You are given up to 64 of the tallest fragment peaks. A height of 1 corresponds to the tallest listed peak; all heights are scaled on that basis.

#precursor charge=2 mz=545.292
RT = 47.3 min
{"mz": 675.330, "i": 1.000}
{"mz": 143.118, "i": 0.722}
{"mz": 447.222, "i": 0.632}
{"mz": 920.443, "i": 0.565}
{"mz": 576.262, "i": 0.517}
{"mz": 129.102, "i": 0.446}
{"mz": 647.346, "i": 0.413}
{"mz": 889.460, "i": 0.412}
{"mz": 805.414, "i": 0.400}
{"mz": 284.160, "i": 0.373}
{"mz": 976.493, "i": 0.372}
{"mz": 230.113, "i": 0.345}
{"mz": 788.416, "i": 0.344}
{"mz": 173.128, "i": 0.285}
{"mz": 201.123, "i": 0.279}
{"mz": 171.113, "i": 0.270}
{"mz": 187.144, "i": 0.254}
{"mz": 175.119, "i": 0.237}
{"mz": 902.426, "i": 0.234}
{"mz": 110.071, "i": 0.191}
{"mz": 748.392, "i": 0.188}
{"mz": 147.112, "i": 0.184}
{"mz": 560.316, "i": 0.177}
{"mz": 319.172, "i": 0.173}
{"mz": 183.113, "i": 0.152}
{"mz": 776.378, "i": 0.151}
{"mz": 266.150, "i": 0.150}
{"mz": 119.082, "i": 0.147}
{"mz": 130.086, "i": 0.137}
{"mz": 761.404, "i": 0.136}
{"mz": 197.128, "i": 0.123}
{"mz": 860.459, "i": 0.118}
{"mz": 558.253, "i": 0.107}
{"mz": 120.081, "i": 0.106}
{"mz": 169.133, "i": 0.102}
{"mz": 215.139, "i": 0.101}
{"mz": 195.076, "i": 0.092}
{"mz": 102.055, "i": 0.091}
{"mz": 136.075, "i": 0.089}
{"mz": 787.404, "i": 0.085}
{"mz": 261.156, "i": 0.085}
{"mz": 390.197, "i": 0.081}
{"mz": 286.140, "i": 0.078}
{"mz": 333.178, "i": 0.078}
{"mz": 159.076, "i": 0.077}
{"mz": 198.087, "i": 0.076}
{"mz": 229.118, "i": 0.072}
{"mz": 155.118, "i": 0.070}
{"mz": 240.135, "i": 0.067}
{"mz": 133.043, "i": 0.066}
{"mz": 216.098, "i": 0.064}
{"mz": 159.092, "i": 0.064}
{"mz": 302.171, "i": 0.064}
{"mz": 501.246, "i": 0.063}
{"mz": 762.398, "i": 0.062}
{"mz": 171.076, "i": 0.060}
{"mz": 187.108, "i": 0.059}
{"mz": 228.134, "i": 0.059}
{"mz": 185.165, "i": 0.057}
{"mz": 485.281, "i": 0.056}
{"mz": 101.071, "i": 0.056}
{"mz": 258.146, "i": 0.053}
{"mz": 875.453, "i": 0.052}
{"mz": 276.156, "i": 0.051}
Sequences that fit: {"ISTIVQ[Deamidated]GGGEK": "firm, 99%"}
Modifications: deamidation on Q6; Backbone bonds with an ion: 10 of 10
Ions assigned: 675.330 y7; 447.222 y5; 576.262 y6; 129.102 y1-H2O; 889.460 y9; 284.160 b3-H2O; 976.493 y10; 788.416 y8; 173.128 a2; 201.123 b2; 187.144 internal TI-CO; 147.112 y1; 183.113 b2-H2O; 130.086 y1-NH3; 197.128 internal TI-H2O; 558.253 y6-H2O; 215.139 internal TI; 102.055 immonium E; 390.197 y4; 286.140 internal VQ[Deamidated]G; 333.178 y3; 229.118 internal VQ[Deamidated]; 302.171 b3; 258.146 y2-H2O; 276.156 y2

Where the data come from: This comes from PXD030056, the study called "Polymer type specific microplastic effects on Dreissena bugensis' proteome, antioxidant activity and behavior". The specimen is from Dreissena rostriformis bugensis. Conditions of this sample: material: digestive gland. The digestion used trypsin. Instrument used: Q Exactive HF-X.